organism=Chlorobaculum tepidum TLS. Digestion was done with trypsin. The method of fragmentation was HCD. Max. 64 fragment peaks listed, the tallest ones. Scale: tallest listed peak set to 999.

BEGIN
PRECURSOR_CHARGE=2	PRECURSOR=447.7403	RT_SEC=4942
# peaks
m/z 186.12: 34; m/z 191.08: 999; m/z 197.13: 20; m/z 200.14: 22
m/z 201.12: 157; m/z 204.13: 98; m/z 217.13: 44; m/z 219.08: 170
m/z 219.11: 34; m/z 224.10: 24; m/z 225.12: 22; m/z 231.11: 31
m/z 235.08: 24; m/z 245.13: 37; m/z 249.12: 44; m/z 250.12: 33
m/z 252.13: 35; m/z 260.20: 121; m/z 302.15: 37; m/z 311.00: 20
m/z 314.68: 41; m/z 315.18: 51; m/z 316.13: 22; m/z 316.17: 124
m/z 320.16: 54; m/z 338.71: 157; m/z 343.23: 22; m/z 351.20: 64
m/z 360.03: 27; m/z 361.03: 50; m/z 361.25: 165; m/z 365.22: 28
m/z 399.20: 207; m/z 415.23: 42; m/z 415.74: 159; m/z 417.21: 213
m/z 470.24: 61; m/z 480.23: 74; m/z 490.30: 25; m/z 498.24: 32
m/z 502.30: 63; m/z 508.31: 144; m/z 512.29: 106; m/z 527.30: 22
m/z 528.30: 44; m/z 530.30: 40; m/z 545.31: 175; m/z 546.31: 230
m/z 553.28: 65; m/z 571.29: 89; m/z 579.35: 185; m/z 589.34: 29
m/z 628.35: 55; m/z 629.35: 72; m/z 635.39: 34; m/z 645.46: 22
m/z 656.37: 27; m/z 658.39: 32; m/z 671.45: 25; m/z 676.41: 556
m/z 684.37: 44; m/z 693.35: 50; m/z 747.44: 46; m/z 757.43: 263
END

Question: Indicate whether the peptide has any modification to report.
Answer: The answer is yes: oxidation on M1.

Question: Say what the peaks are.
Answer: 260.20: y2 +LK, 361.25: y3 +T, 508.31: y4 +F, 579.35: y5 +A, 676.41: y6 +P, 338.71: y6++, 747.44: y7 +A, 219.08: b2 +M(+15.99)A, 316.13: b3 +P, 343.23: y3-H2O, 490.30: y4-H2O, 658.39: y6-H2O, 365.22: y7-H2O++, 252.13: b3-CH4SO, 470.24: b5-CH4SO, 571.29: b6-CH4SO, 684.37: b7-CH4SO, 191.08: a2, 415.74: prec-CH4SO++, 219.11: int(AF), 231.11: int(FT-H2O), 249.12: int(FT), 302.15: int(AFT-H2O), 316.17: int(PAF), 320.16: int(AFT), 417.21: int(PAFT), 530.30: int(PAFTL)

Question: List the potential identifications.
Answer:
1. M(+15.99)APAFTLK | 99%

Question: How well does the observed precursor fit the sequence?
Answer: Computed m/z 447.7413, giving -2.3 ppm error.

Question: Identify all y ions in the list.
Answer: y2, y3, y4, y5, y6 and y7.

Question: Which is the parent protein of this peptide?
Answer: Thiol:disulfide interchange protein, thioredoxin family (CT1023, Q8KDM3), residues 41 to 48.

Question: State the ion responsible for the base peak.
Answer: That's a2 at m/z 191.08, in other words the first 2 residues (MA), charge 1+, minus CO.